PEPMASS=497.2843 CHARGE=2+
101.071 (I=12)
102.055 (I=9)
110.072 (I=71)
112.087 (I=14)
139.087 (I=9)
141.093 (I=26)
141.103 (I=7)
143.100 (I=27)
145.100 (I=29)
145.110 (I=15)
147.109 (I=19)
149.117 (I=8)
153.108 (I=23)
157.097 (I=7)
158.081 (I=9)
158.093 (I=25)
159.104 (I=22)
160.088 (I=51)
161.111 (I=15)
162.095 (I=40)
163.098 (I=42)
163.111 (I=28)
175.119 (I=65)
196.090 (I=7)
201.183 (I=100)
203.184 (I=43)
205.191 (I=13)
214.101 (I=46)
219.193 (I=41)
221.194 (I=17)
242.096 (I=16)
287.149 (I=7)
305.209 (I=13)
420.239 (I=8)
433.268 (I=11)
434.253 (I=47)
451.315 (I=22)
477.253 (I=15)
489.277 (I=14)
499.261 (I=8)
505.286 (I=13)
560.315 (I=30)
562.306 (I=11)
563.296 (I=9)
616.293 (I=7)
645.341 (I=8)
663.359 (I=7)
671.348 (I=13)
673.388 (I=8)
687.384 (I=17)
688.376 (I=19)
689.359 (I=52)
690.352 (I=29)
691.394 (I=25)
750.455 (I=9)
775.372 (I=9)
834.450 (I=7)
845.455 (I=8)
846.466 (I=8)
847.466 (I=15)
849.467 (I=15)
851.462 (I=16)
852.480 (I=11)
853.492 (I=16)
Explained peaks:
175.119 y1 +R
489.277 y5
560.315 y6 +A
434.253 b1 +[+304.2054]-E
505.286 b2 +A
562.306 b3 +G
663.359 b4 +T
158.093 y1-17
645.341 b4-18
102.055 imm. E
112.087 imm. R-17
305.209 tag ion
Plausible peptides:
#1 [+304.2054]-EAGTVGR [90%]
Chemical formula: C34[13C]7H72N13[15N]O14 | Mass error: -1.7 ppm | Taxon: Homo sapiens | Residues the ladder does not order: V5-G6

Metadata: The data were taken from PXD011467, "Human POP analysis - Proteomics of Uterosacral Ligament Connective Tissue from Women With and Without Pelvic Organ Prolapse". Source species: Homo sapiens. Sample details: material: uterosacral ligament connective tissue. Digestion: trypsin. These spectra were measured on Q Exactive.